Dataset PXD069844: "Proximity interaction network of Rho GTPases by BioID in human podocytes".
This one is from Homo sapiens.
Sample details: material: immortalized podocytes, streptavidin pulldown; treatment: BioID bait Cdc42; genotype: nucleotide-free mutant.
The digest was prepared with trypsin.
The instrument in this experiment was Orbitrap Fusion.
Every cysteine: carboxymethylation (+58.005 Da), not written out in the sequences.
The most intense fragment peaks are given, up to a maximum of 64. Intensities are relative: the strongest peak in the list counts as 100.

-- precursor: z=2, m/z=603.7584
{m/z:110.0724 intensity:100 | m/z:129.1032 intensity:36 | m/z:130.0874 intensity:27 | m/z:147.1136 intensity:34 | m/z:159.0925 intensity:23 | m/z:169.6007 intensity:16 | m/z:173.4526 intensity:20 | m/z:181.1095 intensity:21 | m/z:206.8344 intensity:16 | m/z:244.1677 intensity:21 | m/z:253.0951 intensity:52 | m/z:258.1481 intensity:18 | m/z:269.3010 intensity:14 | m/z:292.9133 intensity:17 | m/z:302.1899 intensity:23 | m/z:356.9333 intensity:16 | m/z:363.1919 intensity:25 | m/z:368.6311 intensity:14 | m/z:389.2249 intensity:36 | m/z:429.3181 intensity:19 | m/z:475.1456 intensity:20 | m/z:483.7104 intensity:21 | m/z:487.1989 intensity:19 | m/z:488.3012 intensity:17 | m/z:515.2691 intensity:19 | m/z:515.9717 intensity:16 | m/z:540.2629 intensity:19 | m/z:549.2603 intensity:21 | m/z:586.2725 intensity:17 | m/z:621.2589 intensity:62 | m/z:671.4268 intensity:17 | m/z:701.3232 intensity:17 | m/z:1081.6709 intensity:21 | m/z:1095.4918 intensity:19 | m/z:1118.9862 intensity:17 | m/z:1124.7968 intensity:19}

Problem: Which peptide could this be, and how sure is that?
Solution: HDSFVPCSEK
Match confidence: 99%

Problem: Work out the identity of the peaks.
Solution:
110.0724 → immonium H
129.1032 → y1-H2O
130.0874 → y1-NH3
147.1136 → y1
253.0951 → b2
258.1481 → y2-H2O
363.1919 → y3
487.1989 → b4
586.2725 → b5
621.2589 → y5

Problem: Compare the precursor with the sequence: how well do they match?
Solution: The m/z calculates to 603.7584, so the error is 0.0 ppm.

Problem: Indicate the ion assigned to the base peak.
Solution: m/z 110.0724: immonium H, the immonium ion of histidine.

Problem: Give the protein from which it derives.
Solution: ARF GTPase-activating protein GIT1 (GIT1, Q9Y2X7), residues 668 to 677.